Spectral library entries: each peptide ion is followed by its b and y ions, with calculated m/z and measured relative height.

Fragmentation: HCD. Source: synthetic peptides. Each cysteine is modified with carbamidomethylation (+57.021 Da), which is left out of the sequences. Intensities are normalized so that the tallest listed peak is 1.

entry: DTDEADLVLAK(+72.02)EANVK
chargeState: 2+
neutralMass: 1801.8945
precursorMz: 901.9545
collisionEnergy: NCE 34
peaks:
  147.113: 0.19  # y1
  217.082: 0.33  # b2
  246.181: 0.12  # y2
  332.109: 0.24  # b3
  360.224: 0.29  # y3
  431.261: 0.42  # y4
  461.151: 0.23  # b4
  532.189: 0.22  # b5
  560.304: 0.30  # y5
  647.216: 0.32  # b6
  760.300: 0.20  # b7
  760.420: 0.43  # y6
  831.457: 0.59  # y7
  859.368: 0.12  # b8
  944.541: 1.00  # y8
  1043.609: 0.51  # y9
  1156.694: 0.18  # y10
  1271.721: 0.26  # y11
  1342.758: 0.14  # y12
  1586.827: 0.03  # y14

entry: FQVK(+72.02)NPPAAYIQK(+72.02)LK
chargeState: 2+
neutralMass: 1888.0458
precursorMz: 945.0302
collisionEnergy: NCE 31
peaks:
  147.113: 0.08  # y1
  260.197: 0.06  # y2
  276.134: 0.91  # b2
  375.203: 0.33  # b3
  442.237: 0.01  # b7 2+
  460.313: 0.08  # y3
  513.274: 0.02  # b9 2+
  552.327: 0.04  # y9 2+
  575.319: 0.13  # b4
  588.372: 0.05  # y4
  600.853: 0.37  # y10 2+
  689.362: 0.09  # b5
  701.456: 0.07  # y5
  715.377: 0.01  # b12 2+
  807.467: 0.01  # y13 2+
  864.519: 0.06  # y6
  871.496: 0.01  # y14 2+
  935.556: 0.05  # y7
  954.504: 0.02  # b8
  1006.593: 0.01  # y8
  1025.542: 0.02  # b9
  1103.646: 0.21  # y9
  1200.699: 1.00  # y10
  1314.742: 0.21  # y11
  1429.747: 0.01  # b12
  1514.858: 0.05  # y12
  1613.926: 0.01  # y13
  1629.864: 0.01  # b13

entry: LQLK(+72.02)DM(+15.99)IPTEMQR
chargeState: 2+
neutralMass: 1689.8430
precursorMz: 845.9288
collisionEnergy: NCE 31
peaks:
  175.119: 0.35  # y1
  242.150: 0.69  # b2
  303.178: 0.09  # y2
  355.234: 0.13  # b3
  434.218: 0.16  # y3
  511.244: 0.01  # y8 2+
  514.278: 0.40  # b8 2+
  555.350: 0.07  # b4
  563.261: 0.06  # y4
  629.323: 0.05  # b10 2+
  664.308: 0.06  # y5
  668.815: 0.01  # y10 2+
  670.377: 0.04  # b5
  725.357: 0.10  # y11 2+
  761.361: 1.00  # y6
  874.445: 0.19  # y7
  930.496: 0.02  # b7
  1021.481: 0.11  # y8
  1128.597: 0.01  # b9
  1136.507: 0.34  # y9
  1336.624: 0.12  # y10
  1449.708: 0.10  # y11

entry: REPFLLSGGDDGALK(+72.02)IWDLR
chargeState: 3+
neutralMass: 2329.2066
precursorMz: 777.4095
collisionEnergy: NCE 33
peaks:
  175.119: 0.28  # y1
  286.151: 0.09  # b2
  288.203: 1.00  # y2
  351.700: 0.03  # y5 2+
  403.230: 0.34  # y3
  508.300: 0.02  # y7 2+
  530.272: 0.17  # b4
  589.309: 0.56  # y4
  594.288: 0.02  # b11 2+
  622.799: 0.06  # b12 2+
  643.356: 0.39  # b5
  702.393: 0.78  # y5
  756.440: 0.37  # b6
  843.472: 0.17  # b7
  900.494: 0.04  # b8
  902.509: 0.71  # y6
  957.515: 0.07  # b9
  964.499: 0.03  # b17 2+
  1015.594: 0.48  # y7
  1072.542: 0.14  # b10
  1086.631: 0.10  # y8
  1143.652: 0.13  # y9
  1187.569: 0.20  # b11
  1244.591: 0.15  # b12
  1258.679: 0.08  # y10
  1315.628: 0.33  # b13
  1373.706: 0.03  # y11
  1428.712: 0.22  # b14
  1430.727: 0.08  # y12
  1487.749: 0.04  # y13
  1574.781: 0.04  # y14
  1628.828: 0.06  # b15

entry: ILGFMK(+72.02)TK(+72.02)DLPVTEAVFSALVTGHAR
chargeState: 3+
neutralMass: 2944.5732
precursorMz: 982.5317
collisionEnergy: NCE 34
peaks:
  175.119: 0.45  # y1
  227.175: 0.17  # b2
  246.156: 0.13  # y2
  284.197: 0.11  # b3
  440.236: 0.22  # y4
  541.284: 0.27  # y5
  640.353: 0.30  # y6
  694.878: 0.14  # b11 2+
  753.437: 0.43  # y7
  762.422: 0.12  # b6
  824.474: 0.29  # y8
  911.506: 0.71  # y9
  1058.574: 1.00  # y10
  1157.643: 0.39  # y11
  1178.613: 0.23  # b9
  1228.680: 0.19  # y12
  1291.697: 0.30  # b10
  1357.722: 0.16  # y13
  1458.770: 0.24  # y14
  1654.891: 0.40  # y16